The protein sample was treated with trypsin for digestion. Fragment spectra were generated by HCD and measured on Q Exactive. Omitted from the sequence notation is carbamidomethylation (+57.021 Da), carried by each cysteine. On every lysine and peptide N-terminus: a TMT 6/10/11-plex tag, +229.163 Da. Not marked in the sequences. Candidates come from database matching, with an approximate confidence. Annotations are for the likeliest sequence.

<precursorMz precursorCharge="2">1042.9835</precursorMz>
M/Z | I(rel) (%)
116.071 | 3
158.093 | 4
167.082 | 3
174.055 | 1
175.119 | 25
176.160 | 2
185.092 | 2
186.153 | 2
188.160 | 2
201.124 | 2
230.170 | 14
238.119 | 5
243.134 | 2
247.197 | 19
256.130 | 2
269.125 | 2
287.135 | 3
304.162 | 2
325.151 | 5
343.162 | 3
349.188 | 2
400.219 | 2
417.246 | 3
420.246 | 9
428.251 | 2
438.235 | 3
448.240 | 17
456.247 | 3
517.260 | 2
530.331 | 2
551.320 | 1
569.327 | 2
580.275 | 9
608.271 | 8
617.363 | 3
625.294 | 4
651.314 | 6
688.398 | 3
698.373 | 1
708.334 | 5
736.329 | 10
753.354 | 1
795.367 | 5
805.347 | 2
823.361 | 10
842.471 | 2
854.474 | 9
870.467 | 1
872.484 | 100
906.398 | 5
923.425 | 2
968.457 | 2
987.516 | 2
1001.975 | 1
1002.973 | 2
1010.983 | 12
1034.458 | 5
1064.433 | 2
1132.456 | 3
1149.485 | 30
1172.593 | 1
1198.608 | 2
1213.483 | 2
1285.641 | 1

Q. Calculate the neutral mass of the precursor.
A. 2083.952 Da, which is the difference m/z − 1.00728 multiplied by 2.

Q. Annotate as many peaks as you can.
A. 175.119 y(1) +R | 304.162 y(2) +E | 417.246 y(3) +L | 530.331 y(4) +L | 617.363 y(5) +S | 688.398 y(6) +A | 872.484 y(8) +PS | 987.516 y(9) +D | 448.240 b(1) +W[Dioxidation] | 608.271 b(2) +C | 736.329 b(3) +Q | 823.361 b(4) +S | 1213.483 b(7) +M[Oxidation]QD | 158.093 y(1)-NH3 | 287.135 y(2)-NH3 | 400.219 y(3)-NH3 | 854.474 y(8)-H2O | 1198.608 y(11)-CH4SO | 1285.641 y(12)-CH4SO | 805.347 b(4)-H2O | 906.398 b(5)-CH4SO | 1034.458 b(6)-CH4SO | 1149.485 b(7)-CH4SO | 420.246 a(1) | 580.275 a(2) | 708.334 a(3) | 795.367 a(4) | 1010.983 parent-CH4SO++ | 167.082 PS-H2O internal | 185.092 PS internal | 201.124 SL internal | 238.119 PSA-H2O internal | 243.134 LE internal | 256.130 PSA internal | 343.162 PSAS internal | 456.247 PSASL internal | 569.327 PSASLL internal | 230.170 tag ion

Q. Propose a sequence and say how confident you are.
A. W[Dioxidation]CQSM[Oxidation]QDPSASLLER
Assignment confidence: 0.90
Next best: none in contention

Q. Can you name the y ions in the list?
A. y1, y2, y3, y4, y5, y6, y8 and y9.

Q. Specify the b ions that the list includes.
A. b1, b2, b3, b4 and b7.

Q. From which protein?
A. Peroxisomal carnitine O-octanoyltransferase (Crot, Q9DC50), residues 465 to 479.